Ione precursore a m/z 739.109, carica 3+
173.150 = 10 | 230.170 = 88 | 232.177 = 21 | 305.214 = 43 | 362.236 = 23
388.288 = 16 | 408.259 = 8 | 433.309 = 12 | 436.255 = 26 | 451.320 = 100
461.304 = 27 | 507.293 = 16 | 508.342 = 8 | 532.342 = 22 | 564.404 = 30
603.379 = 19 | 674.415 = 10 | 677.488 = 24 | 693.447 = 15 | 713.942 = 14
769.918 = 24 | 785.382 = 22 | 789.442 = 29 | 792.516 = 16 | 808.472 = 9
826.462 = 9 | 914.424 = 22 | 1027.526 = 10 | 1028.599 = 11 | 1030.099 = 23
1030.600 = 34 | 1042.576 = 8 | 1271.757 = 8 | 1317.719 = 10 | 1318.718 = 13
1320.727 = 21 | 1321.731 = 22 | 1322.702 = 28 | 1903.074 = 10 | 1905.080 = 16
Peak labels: [(451.320, "y1 +K[TMTpro]"), (564.404, "y2 +L"), (677.488, "y3 +L"), (792.516, "y4 +D"), (713.942, "y7++ +SK[TMTpro]D"), (362.236, "b1 +[TMTpro]-G"), (461.304, "b2 +V"), (532.342, "b3 +A"), (603.379, "b4 +A"), (674.415, "b5 +A"), (789.442, "b6 +D"), (769.918, "b10++"), (826.462, "b11++ +L"), (433.309, "a2"), (305.214, "whole tag")]
Proposed peptide: [TMTpro]-GVAAADSK[TMTpro]DDLLK[TMTpro]
P(correct): 99%
Formula: C79[13C]21H170N18[15N]6O30
Share of listed intensity explained: 46%
Cleavages seen: 10 of 12
Order taken from the database: S7-D9
Probably mixed in: [TMTpro]-MAYDEIK[TMTpro], 2+, precursor 739.41. Ions: b2 507.293, y3 693.447, b4 785.382, y4 808.472, b5 914.424, y6 1042.576

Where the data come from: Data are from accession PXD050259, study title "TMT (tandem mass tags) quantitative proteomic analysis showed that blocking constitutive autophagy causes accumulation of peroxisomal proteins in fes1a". Taxonomy: Arabidopsis thaliana. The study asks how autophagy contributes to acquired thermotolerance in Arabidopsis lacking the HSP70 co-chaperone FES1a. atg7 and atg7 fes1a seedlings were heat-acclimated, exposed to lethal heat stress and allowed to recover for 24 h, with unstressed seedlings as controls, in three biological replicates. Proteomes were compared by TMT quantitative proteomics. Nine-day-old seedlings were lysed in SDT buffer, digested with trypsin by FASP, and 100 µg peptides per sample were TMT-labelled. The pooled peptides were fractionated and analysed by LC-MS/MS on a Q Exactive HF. Recorded for this sample: material: seedlings; medium: MS solid medium. The peptides result from digestion with trypsin. Acquisition details: instrument Q Exactive HF, fragmentation HCD.